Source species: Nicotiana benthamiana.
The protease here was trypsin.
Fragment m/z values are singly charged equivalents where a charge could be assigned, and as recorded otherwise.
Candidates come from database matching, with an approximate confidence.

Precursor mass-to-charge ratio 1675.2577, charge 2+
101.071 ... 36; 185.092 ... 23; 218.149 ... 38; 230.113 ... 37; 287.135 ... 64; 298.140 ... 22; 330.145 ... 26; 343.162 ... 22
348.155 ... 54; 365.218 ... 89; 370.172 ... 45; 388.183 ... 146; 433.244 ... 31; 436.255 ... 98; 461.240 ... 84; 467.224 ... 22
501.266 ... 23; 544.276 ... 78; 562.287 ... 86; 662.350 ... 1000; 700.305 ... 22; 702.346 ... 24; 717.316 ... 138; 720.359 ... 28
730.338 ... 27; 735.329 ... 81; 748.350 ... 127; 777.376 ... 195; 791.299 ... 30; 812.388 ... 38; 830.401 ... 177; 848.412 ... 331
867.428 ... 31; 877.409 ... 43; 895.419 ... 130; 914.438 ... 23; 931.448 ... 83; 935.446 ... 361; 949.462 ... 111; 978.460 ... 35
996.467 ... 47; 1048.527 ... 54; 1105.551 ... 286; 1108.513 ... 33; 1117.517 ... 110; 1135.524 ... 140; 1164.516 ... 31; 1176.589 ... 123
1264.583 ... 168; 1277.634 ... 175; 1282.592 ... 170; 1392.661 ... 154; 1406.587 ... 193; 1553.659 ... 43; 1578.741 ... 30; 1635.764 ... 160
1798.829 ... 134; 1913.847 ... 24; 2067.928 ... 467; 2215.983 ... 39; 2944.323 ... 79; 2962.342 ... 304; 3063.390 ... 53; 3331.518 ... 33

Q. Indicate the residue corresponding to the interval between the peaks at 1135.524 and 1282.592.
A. Observed 147.068, residue mass 147.068, matched to phenylalanine (F).

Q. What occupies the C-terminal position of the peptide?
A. Lysine, i.e. K.

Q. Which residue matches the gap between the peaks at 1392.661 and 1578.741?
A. A difference of 186.080 is observed; it matches tryptophan (W), residue mass 186.079.

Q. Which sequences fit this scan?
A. SAQTPSYLTGEFPGDYGWDTAGLSADPEAFAK (prob. 99%)

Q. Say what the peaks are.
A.
mz,ion
101.071,immonium Q
185.092,int. PS
218.149,y2
230.113,int. QT
287.135,b3
298.140,int. PEA
330.145,int. PSY-H2O
348.155,int. PSY
365.218,y3
370.172,b4-H2O
388.183,b4
436.255,y4
461.240,int. PSYL
467.224,b5-H2O
562.287,int. PSYLT
662.350,y6
717.316,b7-H2O
735.329,b7
777.376,y7
830.401,b8-H2O
848.412,b8
931.448,b9-H2O
935.446,y9
949.462,b9
1048.527,y10
1105.551,y11
1117.517,b11-H2O
1135.524,b11
1176.589,y12
1264.583,b12-H2O
1277.634,y13
1282.592,b12
1392.661,y14
1578.741,y15
1635.764,y16
1798.829,y17
1913.847,y18
2067.928,y20
2944.323,y28-H2O
2962.342,y28
3063.390,y29